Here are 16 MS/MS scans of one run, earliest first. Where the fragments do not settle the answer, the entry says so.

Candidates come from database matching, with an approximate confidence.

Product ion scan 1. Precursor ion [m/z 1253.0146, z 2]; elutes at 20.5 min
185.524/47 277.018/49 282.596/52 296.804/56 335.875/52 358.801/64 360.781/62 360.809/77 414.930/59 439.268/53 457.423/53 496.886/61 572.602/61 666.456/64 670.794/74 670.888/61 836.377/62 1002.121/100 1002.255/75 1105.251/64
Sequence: none found

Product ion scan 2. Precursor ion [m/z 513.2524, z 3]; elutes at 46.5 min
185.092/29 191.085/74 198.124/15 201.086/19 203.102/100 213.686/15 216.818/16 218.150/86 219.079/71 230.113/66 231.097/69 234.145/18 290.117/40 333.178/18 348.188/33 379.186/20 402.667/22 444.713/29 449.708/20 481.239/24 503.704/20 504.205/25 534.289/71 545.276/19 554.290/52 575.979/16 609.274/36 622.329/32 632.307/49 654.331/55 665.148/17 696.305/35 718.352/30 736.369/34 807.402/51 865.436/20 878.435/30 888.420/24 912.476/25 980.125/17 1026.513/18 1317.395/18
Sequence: none found

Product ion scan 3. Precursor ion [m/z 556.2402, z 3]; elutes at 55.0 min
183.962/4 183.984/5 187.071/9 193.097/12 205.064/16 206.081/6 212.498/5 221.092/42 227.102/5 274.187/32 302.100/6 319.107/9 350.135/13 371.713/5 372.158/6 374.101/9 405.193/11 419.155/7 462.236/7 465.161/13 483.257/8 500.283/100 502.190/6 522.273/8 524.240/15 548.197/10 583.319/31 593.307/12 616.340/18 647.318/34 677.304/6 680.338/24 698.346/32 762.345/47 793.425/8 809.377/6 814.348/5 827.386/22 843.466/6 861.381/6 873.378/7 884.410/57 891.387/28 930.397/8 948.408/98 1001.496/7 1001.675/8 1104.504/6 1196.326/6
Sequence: no confident match
Some peaks fit a peptide that may have been co-isolated: YGEDM[+15.9949]PEVR/2 at m/z 556.24, with 221.092 (b2), 274.187 (y2), 350.135 (b3), 465.161 (b4), 500.283 (y4), 647.318 (y5), 762.345 (y6), 891.387 (y7), 948.408 (y8)

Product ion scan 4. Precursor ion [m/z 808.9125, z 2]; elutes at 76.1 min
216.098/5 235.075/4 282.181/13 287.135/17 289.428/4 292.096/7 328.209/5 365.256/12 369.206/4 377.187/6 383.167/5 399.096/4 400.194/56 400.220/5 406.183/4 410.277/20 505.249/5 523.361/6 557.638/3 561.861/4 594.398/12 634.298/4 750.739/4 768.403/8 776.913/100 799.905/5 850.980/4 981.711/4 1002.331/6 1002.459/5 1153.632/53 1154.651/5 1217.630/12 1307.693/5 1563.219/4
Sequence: unknown

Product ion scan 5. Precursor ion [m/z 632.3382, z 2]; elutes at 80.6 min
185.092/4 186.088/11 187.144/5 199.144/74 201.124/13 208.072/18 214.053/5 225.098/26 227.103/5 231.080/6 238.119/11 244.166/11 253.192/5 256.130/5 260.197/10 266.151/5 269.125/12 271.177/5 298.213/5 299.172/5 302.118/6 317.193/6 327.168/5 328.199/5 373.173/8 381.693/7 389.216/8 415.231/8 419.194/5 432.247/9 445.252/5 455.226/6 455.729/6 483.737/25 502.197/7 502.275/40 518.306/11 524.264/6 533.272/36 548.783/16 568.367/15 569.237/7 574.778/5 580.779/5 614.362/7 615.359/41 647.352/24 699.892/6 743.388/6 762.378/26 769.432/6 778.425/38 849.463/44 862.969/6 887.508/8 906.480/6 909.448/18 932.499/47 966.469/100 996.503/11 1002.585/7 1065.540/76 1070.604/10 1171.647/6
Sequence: unassigned

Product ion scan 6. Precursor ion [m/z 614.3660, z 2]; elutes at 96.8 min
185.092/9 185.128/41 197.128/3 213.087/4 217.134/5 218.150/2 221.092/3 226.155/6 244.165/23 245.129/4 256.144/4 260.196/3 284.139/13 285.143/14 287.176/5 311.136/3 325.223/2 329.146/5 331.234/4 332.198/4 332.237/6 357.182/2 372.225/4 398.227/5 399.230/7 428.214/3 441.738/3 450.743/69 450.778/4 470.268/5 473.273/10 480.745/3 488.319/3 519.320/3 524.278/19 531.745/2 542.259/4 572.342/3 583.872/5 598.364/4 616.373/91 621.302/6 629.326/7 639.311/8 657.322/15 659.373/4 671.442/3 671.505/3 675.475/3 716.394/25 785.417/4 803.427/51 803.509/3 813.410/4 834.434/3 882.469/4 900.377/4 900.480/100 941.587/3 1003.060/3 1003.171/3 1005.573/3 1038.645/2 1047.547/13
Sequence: no confident match

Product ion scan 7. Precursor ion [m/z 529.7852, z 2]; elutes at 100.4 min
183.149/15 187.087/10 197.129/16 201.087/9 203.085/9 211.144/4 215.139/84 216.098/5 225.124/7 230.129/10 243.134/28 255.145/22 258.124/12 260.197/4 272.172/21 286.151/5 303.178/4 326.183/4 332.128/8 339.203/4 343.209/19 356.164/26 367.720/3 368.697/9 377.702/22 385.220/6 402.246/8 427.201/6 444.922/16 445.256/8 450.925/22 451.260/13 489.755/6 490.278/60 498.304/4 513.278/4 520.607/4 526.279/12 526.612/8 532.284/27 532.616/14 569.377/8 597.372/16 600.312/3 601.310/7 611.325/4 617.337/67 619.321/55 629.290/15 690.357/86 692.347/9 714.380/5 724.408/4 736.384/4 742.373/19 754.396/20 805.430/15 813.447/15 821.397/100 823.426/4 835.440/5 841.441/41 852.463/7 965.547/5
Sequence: no confident match

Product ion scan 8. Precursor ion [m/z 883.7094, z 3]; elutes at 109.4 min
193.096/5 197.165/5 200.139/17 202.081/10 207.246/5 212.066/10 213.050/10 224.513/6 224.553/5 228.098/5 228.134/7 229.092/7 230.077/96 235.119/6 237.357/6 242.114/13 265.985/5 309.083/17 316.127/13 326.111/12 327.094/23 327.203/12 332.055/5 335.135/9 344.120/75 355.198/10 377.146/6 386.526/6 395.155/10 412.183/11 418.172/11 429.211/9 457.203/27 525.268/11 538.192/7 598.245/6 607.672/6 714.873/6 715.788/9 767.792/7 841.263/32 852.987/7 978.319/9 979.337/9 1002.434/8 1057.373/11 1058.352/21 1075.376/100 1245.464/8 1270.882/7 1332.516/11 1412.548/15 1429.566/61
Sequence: no peptide assigned

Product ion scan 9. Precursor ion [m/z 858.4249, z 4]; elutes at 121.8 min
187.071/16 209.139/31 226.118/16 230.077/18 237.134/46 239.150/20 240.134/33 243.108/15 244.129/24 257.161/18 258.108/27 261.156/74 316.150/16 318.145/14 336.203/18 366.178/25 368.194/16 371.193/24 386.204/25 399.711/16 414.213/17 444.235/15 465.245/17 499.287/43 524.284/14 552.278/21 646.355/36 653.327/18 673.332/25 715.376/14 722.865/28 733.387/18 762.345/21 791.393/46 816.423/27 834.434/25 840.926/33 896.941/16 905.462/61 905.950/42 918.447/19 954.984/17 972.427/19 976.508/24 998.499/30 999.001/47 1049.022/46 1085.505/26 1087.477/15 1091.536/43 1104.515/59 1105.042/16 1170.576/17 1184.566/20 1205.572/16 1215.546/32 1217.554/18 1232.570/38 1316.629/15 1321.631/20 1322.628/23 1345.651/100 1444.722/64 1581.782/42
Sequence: unassigned
Some peaks fit a peptide that may have been co-isolated: KQEIFSTAADNQTSVEVHVLQGERPMASDNK/4 at m/z 858.17, with 257.161 (b2), 261.156 (y2), 386.204 (b3), 499.287 (b4), 646.355 (b5), 733.387 (b6), 762.345 (y7), 834.434 (b7), 918.447 (y8), 976.508 (b9), 1091.536 (b10), 1104.515 (y10), 1205.572 (b11), 1232.570 (y11), 1345.651 (y12), 1444.722 (y13), 1581.782 (y14)

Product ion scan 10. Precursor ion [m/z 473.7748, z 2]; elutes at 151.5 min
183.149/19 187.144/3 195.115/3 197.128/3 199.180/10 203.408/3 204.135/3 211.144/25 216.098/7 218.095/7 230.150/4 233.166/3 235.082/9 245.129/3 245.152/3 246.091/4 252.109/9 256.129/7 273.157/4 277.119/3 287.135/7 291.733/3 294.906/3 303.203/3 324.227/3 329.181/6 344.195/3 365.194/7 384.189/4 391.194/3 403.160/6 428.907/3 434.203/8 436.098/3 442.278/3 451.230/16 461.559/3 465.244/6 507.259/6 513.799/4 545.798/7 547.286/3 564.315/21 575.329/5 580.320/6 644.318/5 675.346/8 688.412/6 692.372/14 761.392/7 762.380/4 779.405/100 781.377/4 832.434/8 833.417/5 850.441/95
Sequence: none found

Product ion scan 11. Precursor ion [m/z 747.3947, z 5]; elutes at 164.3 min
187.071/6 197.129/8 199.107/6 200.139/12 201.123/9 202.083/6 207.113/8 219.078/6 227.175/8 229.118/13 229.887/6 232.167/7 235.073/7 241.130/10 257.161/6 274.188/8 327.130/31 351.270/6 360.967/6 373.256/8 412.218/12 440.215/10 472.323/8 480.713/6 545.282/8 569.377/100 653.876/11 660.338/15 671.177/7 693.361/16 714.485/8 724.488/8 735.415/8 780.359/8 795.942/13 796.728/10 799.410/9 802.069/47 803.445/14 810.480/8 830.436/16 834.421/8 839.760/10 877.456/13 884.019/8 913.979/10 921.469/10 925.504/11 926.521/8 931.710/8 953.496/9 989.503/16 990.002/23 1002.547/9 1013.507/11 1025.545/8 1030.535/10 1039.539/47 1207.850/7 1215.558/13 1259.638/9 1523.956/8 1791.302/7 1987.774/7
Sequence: unknown
Some peaks fit a peptide that may have been co-isolated: TRPELAMVDSDKGITNLHVPNDIIIDASM[+15.9949]PVVVR/5 at m/z 747.20, with 274.188 (y2), 373.256 (y3), 472.323 (y4), 569.377 (y5), 799.410 (b7), 803.445 (y7), 989.503 (y9), 1013.507 (b9)

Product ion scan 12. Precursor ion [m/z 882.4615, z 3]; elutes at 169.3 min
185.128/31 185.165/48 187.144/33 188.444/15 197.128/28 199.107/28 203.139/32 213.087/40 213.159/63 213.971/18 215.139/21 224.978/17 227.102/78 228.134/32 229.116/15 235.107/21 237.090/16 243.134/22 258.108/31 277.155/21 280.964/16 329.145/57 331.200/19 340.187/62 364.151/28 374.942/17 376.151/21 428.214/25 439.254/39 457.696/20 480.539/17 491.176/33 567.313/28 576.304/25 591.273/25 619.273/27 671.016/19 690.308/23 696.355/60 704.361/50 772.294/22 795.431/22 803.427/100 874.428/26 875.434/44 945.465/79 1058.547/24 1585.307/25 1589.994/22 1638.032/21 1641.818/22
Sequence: VLYAEQVPEIVQEPDYDKALAALA (60%)
Peak annotations: 185.128 (y2-H2O), 185.165 (a2), 203.139 (y2), 213.159 (b2), 576.304 (b5), 704.361 (b6), 803.427 (b7)

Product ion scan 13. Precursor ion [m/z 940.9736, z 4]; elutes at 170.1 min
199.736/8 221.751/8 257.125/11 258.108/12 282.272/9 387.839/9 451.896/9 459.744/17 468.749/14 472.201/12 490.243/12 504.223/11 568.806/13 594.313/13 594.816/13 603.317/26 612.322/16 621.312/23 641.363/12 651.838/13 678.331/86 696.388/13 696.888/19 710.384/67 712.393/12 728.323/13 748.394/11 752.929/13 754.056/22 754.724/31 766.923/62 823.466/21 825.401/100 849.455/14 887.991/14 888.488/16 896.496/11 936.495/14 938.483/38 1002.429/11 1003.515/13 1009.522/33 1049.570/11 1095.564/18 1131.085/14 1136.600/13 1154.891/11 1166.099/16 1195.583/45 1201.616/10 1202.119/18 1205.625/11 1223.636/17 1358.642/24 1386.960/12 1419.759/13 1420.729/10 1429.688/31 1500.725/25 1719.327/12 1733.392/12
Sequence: unknown
Some peaks fit a peptide that may have been co-isolated: LRLEEAHSLSSPVIIENDANAAAYGEAIFGGGNAFR/4 at m/z 940.72, with 621.312 (y6), 641.363 (b5), 678.331 (y7), 825.401 (y8), 849.455 (b7), 936.495 (b8), 938.483 (y9), 1009.522 (y10), 1049.570 (b9), 1136.600 (b10), 1195.583 (y12), 1223.636 (b11), 1358.642 (y13), 1419.759 (b13), 1429.688 (y14), 1500.725 (y15)

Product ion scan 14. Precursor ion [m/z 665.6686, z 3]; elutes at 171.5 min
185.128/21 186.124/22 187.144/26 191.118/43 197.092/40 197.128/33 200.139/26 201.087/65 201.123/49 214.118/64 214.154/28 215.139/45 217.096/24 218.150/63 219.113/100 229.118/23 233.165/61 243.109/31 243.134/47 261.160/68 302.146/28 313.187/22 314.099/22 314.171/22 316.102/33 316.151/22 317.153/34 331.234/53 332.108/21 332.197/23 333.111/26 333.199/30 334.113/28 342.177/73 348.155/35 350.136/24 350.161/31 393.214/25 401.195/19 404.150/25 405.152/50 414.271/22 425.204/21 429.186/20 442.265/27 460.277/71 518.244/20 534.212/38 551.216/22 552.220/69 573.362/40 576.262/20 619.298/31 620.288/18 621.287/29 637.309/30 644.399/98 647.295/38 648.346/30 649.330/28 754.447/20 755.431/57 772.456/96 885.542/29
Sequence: unassigned

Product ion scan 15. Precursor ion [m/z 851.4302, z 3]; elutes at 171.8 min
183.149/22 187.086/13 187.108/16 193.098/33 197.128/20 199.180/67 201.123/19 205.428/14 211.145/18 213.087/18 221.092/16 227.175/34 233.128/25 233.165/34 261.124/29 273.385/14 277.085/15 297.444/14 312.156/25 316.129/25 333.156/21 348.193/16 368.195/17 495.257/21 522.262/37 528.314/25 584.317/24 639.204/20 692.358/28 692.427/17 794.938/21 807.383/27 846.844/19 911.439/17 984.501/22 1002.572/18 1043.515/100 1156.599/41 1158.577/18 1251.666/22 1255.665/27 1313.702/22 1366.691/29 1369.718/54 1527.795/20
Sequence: unidentified

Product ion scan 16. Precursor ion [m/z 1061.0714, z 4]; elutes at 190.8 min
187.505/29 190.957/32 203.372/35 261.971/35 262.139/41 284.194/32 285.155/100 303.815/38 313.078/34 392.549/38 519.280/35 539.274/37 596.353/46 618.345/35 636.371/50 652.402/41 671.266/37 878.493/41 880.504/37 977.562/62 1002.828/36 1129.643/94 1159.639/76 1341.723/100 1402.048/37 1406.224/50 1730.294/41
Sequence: no reliable match
Some peaks fit a peptide that may have been co-isolated: GNLLALTLGYSHMIYFQPPAEIKIEVPDPTTVLVSGIDK/4 at m/z 1060.82, with 262.139 (y2), 285.155 (b3), 519.280 (y5), 618.345 (y6), 1129.643 (y11), 1341.723 (y13)

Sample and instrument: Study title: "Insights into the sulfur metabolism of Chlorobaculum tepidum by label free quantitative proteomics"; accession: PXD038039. The sample was sourced from Chlorobaculum tepidum TLS. Conditions of this sample: material: whole cell lysate; time: 40 hours post incubation. Protease used: trypsin. Peptide fragmentation: HCD.